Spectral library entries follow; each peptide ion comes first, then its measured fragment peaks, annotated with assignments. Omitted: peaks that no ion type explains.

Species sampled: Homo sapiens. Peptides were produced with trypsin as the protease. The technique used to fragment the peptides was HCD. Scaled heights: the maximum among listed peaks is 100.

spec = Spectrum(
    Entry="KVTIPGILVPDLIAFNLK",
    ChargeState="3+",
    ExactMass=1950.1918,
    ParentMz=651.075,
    Mz=[120.081, 129.102, 147.113, 185.092, 213.087, 326.174, 355.236, 381.250, 411.258, 442.301, 515.802, 521.308, 592.342, 596.375, 705.429, 709.462, 818.514, 822.541, 921.606, 933.533, 1013.550, 1030.595, 1129.651],
    abundance=[40, 31, 6, 10, 31, 38, 6, 20, 11, 7, 36, 11, 45, 30, 21, 70, 8, 58, 25, 21, 7, 100, 7],
    label=["imm(F)", "y1-H2O", "y1", "internal PD-CO", "internal PD", "internal PDL", "b7 2+", "internal IPGI", "internal VTIP", "b4", "y9 2+", "y4", "y5", "b6", "y6", "b7", "y7", "b8", "b9", "y8", "y9-NH3", "y9", "y10"]
)
Probability correct: 0.99

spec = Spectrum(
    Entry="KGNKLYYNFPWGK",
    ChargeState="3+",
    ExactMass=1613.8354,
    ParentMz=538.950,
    Mz=[120.081, 129.103, 130.087, 136.076, 147.113, 159.092, 186.124, 187.108, 204.135, 234.124, 244.138, 245.130, 249.161, 256.145, 262.118, 277.155, 278.114, 282.156, 283.141, 284.141, 300.170, 341.161, 359.173, 390.214, 411.238, 413.251, 428.262, 431.206, 441.180, 469.256, 487.268, 523.337, 541.348, 634.337, 704.407, 731.351, 748.379, 850.441, 911.443, 964.496, 1074.506, 1187.584],
    abundance=[22, 52, 12, 84, 11, 9, 12, 2, 32, 8, 6, 2, 11, 22, 5, 3, 8, 5, 14, 34, 9, 12, 13, 25, 9, 11, 10, 2, 2, 14, 100, 7, 3, 20, 7, 7, 19, 2, 17, 2, 15, 3],
    label=["imm(F)", "y1-H2O", "y1-NH3", "imm(Y)", "y1", "imm(W)", "b2", "y2-NH3", "y2", "internal NF-CO", "y4 2+", "internal FP", "internal LY-CO", "internal PW-CO", "internal NF", "internal LY", "internal YN", "b3-H2O", "b3-NH3", "internal PW", "b3", "internal PWG", "internal NFP", "y3", "b4-NH3", "internal GNKL", "b4", "internal FPW", "internal YYN", "y4-H2O", "y4", "b5-H2O", "b5", "y5", "b6", "y6-NH3", "y6", "b7-NH3", "y7", "b8-NH3", "y8", "y9"]
)
Probability correct: 0.90

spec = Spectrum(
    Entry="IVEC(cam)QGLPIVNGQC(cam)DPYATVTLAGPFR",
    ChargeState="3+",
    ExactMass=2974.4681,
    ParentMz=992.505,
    Mz=[101.072, 120.082, 133.044, 136.077, 175.120, 183.150, 185.129, 185.166, 186.089, 211.145, 213.161, 226.120, 229.120, 233.130, 261.125, 268.167, 276.066, 289.098, 300.131, 310.215, 332.163, 342.206, 346.119, 418.142, 419.242, 424.259, 433.212, 461.146, 476.264, 481.279, 547.303, 609.341, 630.299, 646.858, 659.320, 660.392, 687.317, 761.436, 772.412, 782.392, 783.376, 800.402, 860.507, 897.456, 961.553, 1010.544, 1032.593, 1079.551, 1080.048, 1088.559, 1089.055, 1109.616, 1195.652, 1292.709, 1407.736, 1567.764],
    abundance=[8, 16, 12, 25, 11, 16, 8, 13, 10, 15, 11, 21, 10, 23, 18, 7, 10, 13, 12, 9, 11, 7, 12, 7, 18, 9, 7, 8, 77, 8, 58, 12, 7, 15, 6, 26, 38, 74, 30, 8, 11, 68, 29, 12, 59, 22, 46, 6, 13, 24, 35, 12, 17, 100, 27, 20],
    label=["imm(Q)", "imm(F)", "imm(C(cam))", "imm(Y)", "y1", "internal LP-CO", "internal LA", "a2", "internal QG", "internal LP", "b2", "internal AGP", "internal VE", "internal PY-CO", "internal PY", "internal GLP", "internal C(cam)D", "internal C(cam)Q", "internal NGQ", "internal PIV", "internal PYA", "b3", "internal C(cam)QG", "internal EC(cam)Q", "y3", "internal PIVN", "internal PYAT", "internal GQC(cam)D", "y4", "y9 2+", "y5", "internal PIVNGQ", "b5", "y12 2+", "a6", "y6", "b6", "y7", "a7", "b7-H2O", "b7-NH3", "b7", "y8", "b8", "y9", "b9", "y10", "y20-H2O 2+", "y20-NH3 2+", "y20 2+", "y20 2+ isotope", "b10", "y11", "y12", "y13", "y14"]
)
Probability correct: 0.99

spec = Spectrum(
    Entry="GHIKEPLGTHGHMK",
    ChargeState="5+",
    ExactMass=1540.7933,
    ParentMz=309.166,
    Mz=[110.072, 129.103, 130.087, 131.082, 147.113, 159.076, 167.093, 183.150, 195.088, 203.770, 211.145, 236.621, 242.187, 251.153, 256.459, 274.154, 278.153, 283.160, 294.156, 305.150, 305.565, 305.766, 305.964, 322.680, 326.505, 331.685, 332.150, 355.675, 371.229, 375.181, 384.185, 388.225, 415.212, 431.724, 436.268, 440.727, 472.233, 547.302, 548.288, 565.311, 609.292],
    abundance=[29, 53, 21, 3, 27, 2, 23, 17, 100, 4, 3, 10, 6, 4, 13, 23, 20, 53, 4, 43, 27, 36, 25, 5, 64, 39, 5, 15, 4, 23, 57, 4, 3, 11, 4, 24, 13, 6, 4, 7, 6],
    label=["imm(H)", "y1-H2O", "y1-NH3", "internal GT-CO", "y1", "internal GT", "a2", "internal PL-CO", "b2", "y5 3+", "internal PL", "y4 2+", "internal IK", "internal HI", "y7 3+", "b5-H2O 2+", "y2", "b5 2+", "y8 3+", "y5 2+", "precursor-H2O 5+", "precursor-H2O 5+ isotope", "precursor-H2O 5+ 2nd isotope", "b6-H2O 2+", "y9 3+", "b6 2+", "internal HGH", "y6 2+", "internal IKE", "y7-H2O 2+", "y7 2+", "b7 2+", "y3", "y8-H2O 2+", "b4", "y8 2+", "y4", "b5-H2O", "b5-NH3", "b5", "y5"]
)
Probability correct: 0.99

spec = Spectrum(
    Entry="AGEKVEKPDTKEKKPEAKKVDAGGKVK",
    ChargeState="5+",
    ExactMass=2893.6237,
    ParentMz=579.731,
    Mz=[101.072, 102.055, 129.066, 129.102, 130.086, 147.113, 246.179, 386.201, 414.235, 442.930, 477.747, 485.269, 488.318, 523.627, 550.845, 559.358, 576.132, 576.331, 576.530, 576.733, 576.929, 592.329, 614.305, 615.362, 647.711, 647.829, 654.885, 656.384, 656.840, 663.891, 665.362, 674.382, 718.415, 720.891, 742.405, 773.455, 784.938, 954.491],
    abundance=[6, 11, 8, 100, 7, 10, 4, 3, 4, 14, 7, 8, 9, 18, 6, 15, 23, 42, 30, 11, 6, 6, 8, 5, 6, 4, 6, 5, 4, 30, 4, 12, 15, 8, 7, 6, 10, 6],
    label=["a2", "imm(E)", "b2", "y1-H2O", "y1-NH3", "y1", "y2", "b4", "internal GEKV", "y13 3+", "b9 2+", "b5", "y5", "b14 3+", "y11 2+", "y6", "precursor-H2O 5+", "precursor-NH3 5+", "precursor-NH3 5+ isotope", "precursor-NH3 5+ 2nd isotope", "precursor-NH3 5+ 3rd isotope", "b11 2+", "b6", "y12 2+", "y18 3+", "b12-H2O 2+", "y13-H2O 2+", "y7-H2O", "b12 2+", "y13 2+", "b18 3+", "y7", "y20 3+", "b13 2+", "b7", "y8", "b14 2+", "b9"]
)
Probability correct: 0.99